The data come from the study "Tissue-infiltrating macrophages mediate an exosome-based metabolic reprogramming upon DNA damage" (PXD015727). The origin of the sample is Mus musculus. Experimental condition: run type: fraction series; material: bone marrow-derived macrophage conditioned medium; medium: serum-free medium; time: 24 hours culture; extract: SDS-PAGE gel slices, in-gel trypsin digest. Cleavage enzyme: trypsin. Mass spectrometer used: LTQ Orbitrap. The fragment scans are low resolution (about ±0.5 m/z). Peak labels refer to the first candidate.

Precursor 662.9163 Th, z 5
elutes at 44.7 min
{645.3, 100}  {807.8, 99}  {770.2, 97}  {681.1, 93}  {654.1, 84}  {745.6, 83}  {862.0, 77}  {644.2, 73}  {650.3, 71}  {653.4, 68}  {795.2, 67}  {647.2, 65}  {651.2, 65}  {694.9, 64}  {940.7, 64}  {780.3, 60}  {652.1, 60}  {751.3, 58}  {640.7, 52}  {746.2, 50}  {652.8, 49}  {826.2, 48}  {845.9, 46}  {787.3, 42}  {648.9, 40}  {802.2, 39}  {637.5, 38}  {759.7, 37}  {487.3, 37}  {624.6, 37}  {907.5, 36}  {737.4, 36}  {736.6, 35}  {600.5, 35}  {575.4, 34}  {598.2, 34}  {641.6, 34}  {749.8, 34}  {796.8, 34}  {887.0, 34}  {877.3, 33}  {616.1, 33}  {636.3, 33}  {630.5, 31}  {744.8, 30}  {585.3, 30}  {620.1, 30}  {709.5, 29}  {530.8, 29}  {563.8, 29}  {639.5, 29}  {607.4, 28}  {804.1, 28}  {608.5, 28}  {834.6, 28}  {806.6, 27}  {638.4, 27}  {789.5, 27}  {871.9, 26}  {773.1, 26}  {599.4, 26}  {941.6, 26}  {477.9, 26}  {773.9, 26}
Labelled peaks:
563.8  y10++
795.2  y14++
940.7  y16++
862.0  b15++
Leading candidate: AYAANSHQEQM(ox)LAQYVESFTQGSIEAHKR
Estimated probability: 90%
Close rivals: n/a
Modified residues: oxidation on M11; Formula: C142H216N42O48S; Share of listed intensity explained: 8%; Bonds covered: 3 of 28; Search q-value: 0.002